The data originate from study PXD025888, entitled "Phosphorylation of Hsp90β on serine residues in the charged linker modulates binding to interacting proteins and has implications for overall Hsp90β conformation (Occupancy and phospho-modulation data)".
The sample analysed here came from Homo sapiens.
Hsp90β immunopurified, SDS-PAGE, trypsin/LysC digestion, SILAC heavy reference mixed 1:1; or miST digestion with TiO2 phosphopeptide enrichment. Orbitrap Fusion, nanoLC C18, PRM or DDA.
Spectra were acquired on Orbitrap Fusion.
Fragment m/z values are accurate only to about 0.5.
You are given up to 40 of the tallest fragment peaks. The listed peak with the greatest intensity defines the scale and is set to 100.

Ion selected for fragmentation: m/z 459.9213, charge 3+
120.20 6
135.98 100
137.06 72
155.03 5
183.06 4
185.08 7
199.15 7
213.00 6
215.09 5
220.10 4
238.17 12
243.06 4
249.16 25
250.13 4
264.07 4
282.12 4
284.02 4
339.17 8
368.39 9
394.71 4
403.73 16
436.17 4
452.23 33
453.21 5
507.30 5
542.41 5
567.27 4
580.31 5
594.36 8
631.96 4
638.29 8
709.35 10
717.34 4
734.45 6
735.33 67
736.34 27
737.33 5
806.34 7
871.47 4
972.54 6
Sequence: YLETK(+8)PADLGPR(+10)
How sure: 0.99
Formula: C49[13C]12H98N10[15N]6O19 | Precursor error: +0.1 ppm | Protein match: tRNA-dihydrouridine(47) synthase [NAD(P)(+)]-like (DUS3L, Q96G46) | Residues: 150-161
Peak annotations: Y immonium (135.98); y1 (185.08); a2 (249.16); y2-H2O (264.07); y2 (282.12); y3 (339.17); y7^2 (368.39); y8^2 (436.17); y4 (452.23); y4 M+1 (453.21); b4 (507.30); y10-H2O^2 (542.41); y5 (567.27); y6 (638.29); y7-H2O (717.34); y7 (735.33); y7 M+1 (736.34); y8 (871.47); y9 (972.54)